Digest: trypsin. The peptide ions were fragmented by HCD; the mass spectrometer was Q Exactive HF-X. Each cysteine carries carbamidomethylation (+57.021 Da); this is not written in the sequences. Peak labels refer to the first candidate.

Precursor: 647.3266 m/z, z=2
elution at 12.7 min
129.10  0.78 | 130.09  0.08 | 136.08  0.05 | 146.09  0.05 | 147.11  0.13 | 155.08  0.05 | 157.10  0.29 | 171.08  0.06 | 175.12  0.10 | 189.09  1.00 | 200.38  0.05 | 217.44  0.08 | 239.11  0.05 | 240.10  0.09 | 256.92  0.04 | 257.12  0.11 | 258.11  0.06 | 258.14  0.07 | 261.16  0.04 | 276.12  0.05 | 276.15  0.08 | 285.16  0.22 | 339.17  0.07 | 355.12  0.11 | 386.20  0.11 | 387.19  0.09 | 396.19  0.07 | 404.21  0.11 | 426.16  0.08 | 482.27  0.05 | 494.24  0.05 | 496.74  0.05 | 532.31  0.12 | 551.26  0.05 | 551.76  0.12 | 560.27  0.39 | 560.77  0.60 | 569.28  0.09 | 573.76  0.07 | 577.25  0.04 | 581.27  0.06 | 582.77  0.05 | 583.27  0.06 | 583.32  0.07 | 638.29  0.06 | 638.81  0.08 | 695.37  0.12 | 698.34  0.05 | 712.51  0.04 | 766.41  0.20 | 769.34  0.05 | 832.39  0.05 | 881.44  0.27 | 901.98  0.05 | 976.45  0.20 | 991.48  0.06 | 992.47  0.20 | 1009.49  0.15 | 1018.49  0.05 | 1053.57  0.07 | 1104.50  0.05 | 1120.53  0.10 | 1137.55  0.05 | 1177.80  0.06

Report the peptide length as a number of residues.
Number of residues: 11.

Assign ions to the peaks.
129.10 a2; 560.77 y9-NH3 2+; 560.27 y9-H2O 2+; 157.10 b2; 881.44 y7; 285.16 b3; 766.41 y6; 992.47 y8-NH3; 1009.49 y8; 147.11 y1; 695.37 y5; 532.31 y4; 404.21 y3; 386.20 y3-H2O; 257.12 int(QQ); 1120.53 y9-NH3; 387.19 y3-NH3; 240.10 int(QE-H2O); 569.28 y9 2+; 130.09 y1-NH3; 276.15 y2; 638.81 precursor-NH3 2+; 258.14 y2-H2O; 396.19 b4-NH3; 991.48 y8-H2O; 258.11 int(QE); 581.27 b6-H2O; 1137.55 y9; 136.08 imm. Y; 1018.49 b9; 496.74 y8-NH3 2+

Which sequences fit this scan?
GVQQDAYKQEK
Posterior probability: 99%

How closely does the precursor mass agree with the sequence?
m/z calculated: 647.3253. Resulting error: +2.0 ppm.

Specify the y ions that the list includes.
y1, y2, y3, y4, y5, y6, y7, y8 and y9.

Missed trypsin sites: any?
Cleavage did not occur after K8; the total is 1.

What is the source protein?
Uncharacterized protein (A0A0F7SV79), residues 110 to 120.